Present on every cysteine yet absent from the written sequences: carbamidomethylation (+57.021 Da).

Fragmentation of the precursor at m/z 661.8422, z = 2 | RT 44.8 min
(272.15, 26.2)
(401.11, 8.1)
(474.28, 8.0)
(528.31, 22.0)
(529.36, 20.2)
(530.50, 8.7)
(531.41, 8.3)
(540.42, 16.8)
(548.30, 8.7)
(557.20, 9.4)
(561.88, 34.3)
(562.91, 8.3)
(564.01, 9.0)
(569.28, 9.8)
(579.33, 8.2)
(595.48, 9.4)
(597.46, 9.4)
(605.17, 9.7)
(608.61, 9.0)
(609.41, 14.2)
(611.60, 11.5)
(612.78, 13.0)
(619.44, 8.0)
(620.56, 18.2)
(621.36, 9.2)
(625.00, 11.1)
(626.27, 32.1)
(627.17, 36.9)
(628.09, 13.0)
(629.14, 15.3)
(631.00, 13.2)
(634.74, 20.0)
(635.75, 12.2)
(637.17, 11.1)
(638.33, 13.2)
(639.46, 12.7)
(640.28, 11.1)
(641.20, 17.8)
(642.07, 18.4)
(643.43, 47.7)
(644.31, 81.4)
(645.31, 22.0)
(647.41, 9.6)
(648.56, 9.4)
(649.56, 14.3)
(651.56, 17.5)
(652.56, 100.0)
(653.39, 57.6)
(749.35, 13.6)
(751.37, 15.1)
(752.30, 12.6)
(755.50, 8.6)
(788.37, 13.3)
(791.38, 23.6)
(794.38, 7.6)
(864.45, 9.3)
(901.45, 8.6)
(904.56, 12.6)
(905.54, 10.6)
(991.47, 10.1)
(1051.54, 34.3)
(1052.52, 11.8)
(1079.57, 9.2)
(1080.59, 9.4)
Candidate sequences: {"TVMSIFDKEPR": 0.99}
Modified residues: none
Formula: C58H95N15O18S
Calculated mass: 1321.6700 Da
Error: -0.1 ppm
Precursor neutral mass: 1321.670 Da
Fragment ions: y(2) = 272.15 | y(3) or b(4)-H2O = 401.11 | y(9)^2 = 561.88 | y(5) = 644.31 | y(5) iso1 = 645.31 | parent-H2O^2 = 652.56 | y(6) = 791.38 | b(7) = 794.38 | y(7) = 904.56 | y(8) = 991.47 | b(9) = 1051.54 | b(9) iso1 = 1052.52

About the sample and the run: The enzyme used for digestion was trypsin. Fragmentation = CID. Fragment masses are of low resolution, good to about 0.5 m/z.